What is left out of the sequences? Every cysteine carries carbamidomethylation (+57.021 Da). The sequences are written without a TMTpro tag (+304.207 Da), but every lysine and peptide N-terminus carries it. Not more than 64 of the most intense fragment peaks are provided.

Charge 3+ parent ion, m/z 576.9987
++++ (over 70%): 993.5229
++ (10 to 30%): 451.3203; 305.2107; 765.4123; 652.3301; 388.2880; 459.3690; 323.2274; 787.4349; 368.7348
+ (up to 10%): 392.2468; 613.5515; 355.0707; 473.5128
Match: SMELLDERK, 0.98
PTMs: only the fixed ones
Calculated monoisotopic mass: 1727.9737 Da
Explained intensity: 67%
Bond coverage: 5 of 8
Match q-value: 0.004
Protein: Phospholipid-transporting ATPase ABCA1 (ABCA1, O95477)
Protein positions: 523-531
Precursor neutral mass: 1727.974 Da
Order taken from the database: M2-E3, L5-D6, E7-R8
Fragment matches: 451.3203: y1+ | 368.7348: y3++ | 392.2468: b1+ | 652.3301: b3+ | 765.4123: b4+ | 993.5229: b6+

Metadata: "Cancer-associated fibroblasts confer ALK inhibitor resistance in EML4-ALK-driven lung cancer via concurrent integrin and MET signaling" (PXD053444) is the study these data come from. The sample material stems from Homo sapiens. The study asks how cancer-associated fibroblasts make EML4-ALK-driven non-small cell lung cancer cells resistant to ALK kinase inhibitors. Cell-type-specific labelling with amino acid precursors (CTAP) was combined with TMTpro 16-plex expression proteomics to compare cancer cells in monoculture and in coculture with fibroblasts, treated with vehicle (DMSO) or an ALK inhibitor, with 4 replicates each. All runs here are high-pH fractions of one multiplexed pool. Recorded for this sample: run type: fraction series; extract: whole proteome (no phospho-enrichment); tmt channels: vehicle (DMSO) or ALK inhibitor (AL1), monoculture or coculture with fibroblasts, 4 replicates each; fraction: 13. Protease for the digest: trypsin. Source instrument: Q Exactive.